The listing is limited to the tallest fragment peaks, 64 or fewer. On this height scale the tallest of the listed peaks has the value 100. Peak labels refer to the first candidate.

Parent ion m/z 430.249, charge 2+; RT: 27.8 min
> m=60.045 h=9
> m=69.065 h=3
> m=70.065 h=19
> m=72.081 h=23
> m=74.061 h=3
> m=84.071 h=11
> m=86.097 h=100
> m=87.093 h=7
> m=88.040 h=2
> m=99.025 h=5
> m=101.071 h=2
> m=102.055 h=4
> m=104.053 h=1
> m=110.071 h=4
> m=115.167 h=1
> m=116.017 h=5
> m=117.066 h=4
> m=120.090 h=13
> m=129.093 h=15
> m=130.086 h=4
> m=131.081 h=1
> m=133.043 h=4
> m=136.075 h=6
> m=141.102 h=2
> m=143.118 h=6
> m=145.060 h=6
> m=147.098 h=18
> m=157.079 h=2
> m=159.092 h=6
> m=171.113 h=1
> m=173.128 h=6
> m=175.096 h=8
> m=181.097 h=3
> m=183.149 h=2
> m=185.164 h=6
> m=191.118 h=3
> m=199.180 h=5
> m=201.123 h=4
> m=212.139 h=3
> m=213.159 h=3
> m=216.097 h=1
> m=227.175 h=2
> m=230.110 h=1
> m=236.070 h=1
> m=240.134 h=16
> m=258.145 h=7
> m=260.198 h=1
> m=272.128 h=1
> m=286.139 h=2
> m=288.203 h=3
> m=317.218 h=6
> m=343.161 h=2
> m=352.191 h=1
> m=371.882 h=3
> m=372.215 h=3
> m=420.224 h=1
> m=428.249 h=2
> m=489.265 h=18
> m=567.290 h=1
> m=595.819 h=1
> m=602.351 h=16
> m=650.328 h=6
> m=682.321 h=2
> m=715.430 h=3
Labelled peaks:
260.20,y2 +IK
317.22,y3 +G
489.27,y5 +GD
602.35,y6 +L
715.43,y7 +I
145.06,b2 +GS
258.15,b3 +I
428.25,b5 +LG
130.09,y1-NH3
240.13,b3-H2O
117.07,a2
143.12,int. LG-CO
171.11,int. LG
173.13,int. SI-CO
199.18,int. IL-CO
201.12,int. SI
227.18,int. IL
286.14,int. LGD
343.16,int. LGDG
60.05,imm S
86.10,imm L/I
88.04,imm D
Candidates, best first: {"GSILGDGIK": "firm, 99%"}
Mods: none
Molecular formula: C37H66N10O13
Backbone bonds with an ion: 6 of 8
From protein: Glutathione peroxidase (GSMUA_21570.1, A0A804L3Y3)
Protein positions: 199-207
Precursor neutral mass: 858.483 Da
Residues whose order the peaks leave open: G1-S2, I8-K9

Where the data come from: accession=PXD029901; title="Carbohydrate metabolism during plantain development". Sample from Musa AAB Group. Fruit pulp proteomes of two plantain banana cultivars were followed from bunch emergence to maturity to study starch and sugar synthesis and breakdown. Five plants per cultivar were sampled repeatedly, one fruit per plant, at successive weeks after bunch emergence (6 to 12 weeks analysed by proteomics), combined with metabolite quantification and flux modelling. The digest was prepared with trypsin. Run on Q Exactive.